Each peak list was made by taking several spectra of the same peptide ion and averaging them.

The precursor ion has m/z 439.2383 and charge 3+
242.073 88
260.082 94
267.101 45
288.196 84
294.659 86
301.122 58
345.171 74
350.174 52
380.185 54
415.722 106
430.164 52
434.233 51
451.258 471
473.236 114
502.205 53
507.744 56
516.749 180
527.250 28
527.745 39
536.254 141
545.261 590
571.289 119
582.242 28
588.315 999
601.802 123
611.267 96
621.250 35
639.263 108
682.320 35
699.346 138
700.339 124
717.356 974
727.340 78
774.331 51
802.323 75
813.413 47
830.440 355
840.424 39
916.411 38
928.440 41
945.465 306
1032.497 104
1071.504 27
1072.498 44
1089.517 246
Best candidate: LIGSDLEHYIR
Confidence: 0.99
Competing matches: none close
Mods: none
Molecular formula: C59H94N16O18
Theoretical neutral mass: 1314.6932 Da
Cleavages seen: 10 of 10
Residues whose order the peaks leave open: none
Fragment matches: {"242.073": "internal GSD-H2O", "260.082": "internal GSD", "267.101": "internal EH", "288.196": "y2", "294.659": "y4 2+", "301.122": "internal HY", "350.174": "y5-H2O 2+", "380.185": "internal LEH", "415.722": "y6 2+", "430.164": "internal EHY", "434.233": "y3-NH3", "451.258": "y3", "473.236": "y7 2+", "507.744": "y8-H2O 2+", "516.749": "y8 2+", "536.254": "y9-H2O 2+", "545.261": "y9 2+", "571.289": "b10 2+", "588.315": "y4", "601.802": "y10 2+", "699.346": "y5-H2O", "700.339": "y5-H2O M+1", "717.356": "y5", "813.413": "y6-NH3", "830.440": "y6", "928.440": "y7-NH3", "945.465": "y7", "1032.497": "y8", "1071.504": "y9-H2O", "1072.498": "y9-NH3", "1089.517": "y9"}

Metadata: The sample under study is from Zea mays. Fragmentation method: CID.